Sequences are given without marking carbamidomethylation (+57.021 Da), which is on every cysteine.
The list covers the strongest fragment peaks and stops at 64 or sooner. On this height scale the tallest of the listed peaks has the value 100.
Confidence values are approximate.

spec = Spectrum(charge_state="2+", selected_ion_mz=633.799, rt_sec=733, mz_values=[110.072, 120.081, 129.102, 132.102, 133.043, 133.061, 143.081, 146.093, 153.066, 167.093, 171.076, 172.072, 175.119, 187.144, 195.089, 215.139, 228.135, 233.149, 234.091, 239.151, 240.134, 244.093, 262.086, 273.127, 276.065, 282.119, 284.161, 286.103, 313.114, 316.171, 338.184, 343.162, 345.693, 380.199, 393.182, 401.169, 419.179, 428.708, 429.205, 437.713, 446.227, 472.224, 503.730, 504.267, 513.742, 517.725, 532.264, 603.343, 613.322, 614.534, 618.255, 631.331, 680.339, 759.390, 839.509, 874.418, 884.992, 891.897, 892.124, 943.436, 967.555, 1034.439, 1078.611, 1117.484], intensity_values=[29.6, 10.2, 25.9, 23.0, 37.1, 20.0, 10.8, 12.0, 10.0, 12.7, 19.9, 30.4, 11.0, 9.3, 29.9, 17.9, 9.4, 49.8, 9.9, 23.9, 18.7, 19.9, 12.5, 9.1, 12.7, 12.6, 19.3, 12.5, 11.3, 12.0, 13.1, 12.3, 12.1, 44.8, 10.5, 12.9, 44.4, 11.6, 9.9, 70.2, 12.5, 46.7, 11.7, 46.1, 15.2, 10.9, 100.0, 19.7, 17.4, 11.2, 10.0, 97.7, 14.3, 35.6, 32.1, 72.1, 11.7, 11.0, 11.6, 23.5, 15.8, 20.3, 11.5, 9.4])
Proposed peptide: GHSHIVQDCTL
P(correct): 99%
Modifications: only the fixed ones
Matched intensity: 64%
Cleavages seen: 9 of 10
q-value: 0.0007
Source protein: Small ribosomal subunit protein RACK1 (ASC1, P38011)
Order not shown by the fragments: G1-H2
What each peak is:
132.10,y1
233.15,y2
393.18,y3
195.09,b2
282.12,b3
419.18,b4
532.26,b5
631.33,b6
316.17,b6^2
759.39,b7
380.20,b7^2
874.42,b8
437.71,b8^2
1034.44,b9
517.73,b9^2
215.14,y2-H2O
618.26,y5-H2O
401.17,b4-H2O
613.32,b6-H2O
428.71,b8-H2O^2
1117.48,b10-H2O
167.09,a2
504.27,a5
228.14,internal-VQ
234.09,internal-CT-CO
244.09,internal-QD
262.09,internal-CT
276.07,internal-DC
338.18,internal-SHI
343.16,internal-VQD
110.07,imm H
133.04,imm C(cam)

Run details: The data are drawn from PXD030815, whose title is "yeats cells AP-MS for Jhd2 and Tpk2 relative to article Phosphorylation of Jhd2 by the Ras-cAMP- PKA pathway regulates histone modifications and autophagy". Derived from Saccharomyces cerevisiae. The sample: material: affinity-purified protein complexes from cell lysate; medium: YPD rich medium; time: grown to OD600 1.0; extract: anti-FLAG or IgG bead affinity purification, on-bead trypsin digest. Protein cleavage by trypsin. MS instrument: Q Exactive HF | fragmentation: HCD.